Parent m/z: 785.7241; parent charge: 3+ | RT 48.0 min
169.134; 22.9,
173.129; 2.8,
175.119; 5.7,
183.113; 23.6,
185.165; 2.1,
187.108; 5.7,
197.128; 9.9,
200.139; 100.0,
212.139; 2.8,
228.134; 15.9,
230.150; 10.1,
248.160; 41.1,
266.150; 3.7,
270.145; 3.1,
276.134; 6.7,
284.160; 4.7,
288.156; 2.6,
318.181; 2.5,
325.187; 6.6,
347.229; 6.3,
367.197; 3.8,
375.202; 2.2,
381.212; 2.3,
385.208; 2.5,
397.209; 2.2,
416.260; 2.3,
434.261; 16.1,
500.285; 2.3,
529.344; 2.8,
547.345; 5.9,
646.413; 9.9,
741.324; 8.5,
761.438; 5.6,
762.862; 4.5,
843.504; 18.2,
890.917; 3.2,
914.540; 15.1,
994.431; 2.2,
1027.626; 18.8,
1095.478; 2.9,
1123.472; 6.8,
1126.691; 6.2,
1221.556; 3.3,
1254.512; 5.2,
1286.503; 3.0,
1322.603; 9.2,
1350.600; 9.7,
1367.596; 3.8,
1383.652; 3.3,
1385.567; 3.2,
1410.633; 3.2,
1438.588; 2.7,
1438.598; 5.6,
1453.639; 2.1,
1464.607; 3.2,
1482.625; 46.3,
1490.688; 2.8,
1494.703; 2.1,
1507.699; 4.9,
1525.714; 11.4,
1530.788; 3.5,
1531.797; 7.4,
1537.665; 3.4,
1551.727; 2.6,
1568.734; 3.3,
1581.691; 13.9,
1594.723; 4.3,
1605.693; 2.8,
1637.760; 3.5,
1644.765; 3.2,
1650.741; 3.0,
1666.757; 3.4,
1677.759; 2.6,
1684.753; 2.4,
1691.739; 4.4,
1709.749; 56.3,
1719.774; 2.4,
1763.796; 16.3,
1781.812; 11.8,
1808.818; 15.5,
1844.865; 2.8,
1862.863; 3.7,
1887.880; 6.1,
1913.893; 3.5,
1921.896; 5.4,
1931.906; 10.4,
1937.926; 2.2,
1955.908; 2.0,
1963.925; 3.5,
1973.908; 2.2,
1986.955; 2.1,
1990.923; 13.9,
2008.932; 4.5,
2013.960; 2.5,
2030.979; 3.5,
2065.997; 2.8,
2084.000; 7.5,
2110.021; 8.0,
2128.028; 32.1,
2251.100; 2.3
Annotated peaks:
int. PV-CO: 169.134
int. VS: 187.108
int. PV: 197.128
a2: 200.139
b2: 228.134
y2-H2O: 230.150
y2: 248.160
int. PVS-H2O: 266.150
int. VST-H2O: 270.145
int. PVS: 284.160
int. VST: 288.156
b3: 325.187
y3: 347.229
int. PVST: 385.208
y4: 434.261
y5: 547.345
y6: 646.413
y7: 761.438
a12: 1322.603
b12: 1350.600
y12: 1383.652
b13-NH3: 1464.607
b14: 1594.723
y14: 1644.765
b15-H2O: 1691.739
b15: 1709.749
b16: 1808.818
y16: 1844.865
y17-H2O: 1913.893
b17: 1921.896
y17: 1931.906
b18-H2O: 1990.923
b18: 2008.932
y18-NH3: 2013.960
y18: 2030.979
y19-H2O: 2110.021
y19: 2128.028
Proposed sequence: NLPVSTVFNPNEMIDVISVTK and a calcium ion in place of two protons (+37.947 Da), position not fixed by the fragments
Probability correct: 90%
Species: Plasmodium falciparum

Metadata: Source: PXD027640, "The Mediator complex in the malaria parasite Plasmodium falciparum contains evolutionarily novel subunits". Sample organism: Plasmodium falciparum 3D7. The study asks whether Plasmodium falciparum has a Mediator complex. It identifies interaction partners of the conserved Mediator subunit PfMed31 by co-immunoprecipitation of HA-tagged PfMed31 from parasites, followed by mass spectrometry. Only one pull-down run is deposited. Recorded for this sample: strain: 3D7; genotype: PfMed31 HA-tagged; treatment: bait: PfMed31-HA. Enzymatic digestion was performed using trypsin. Instrument used: Q Exactive.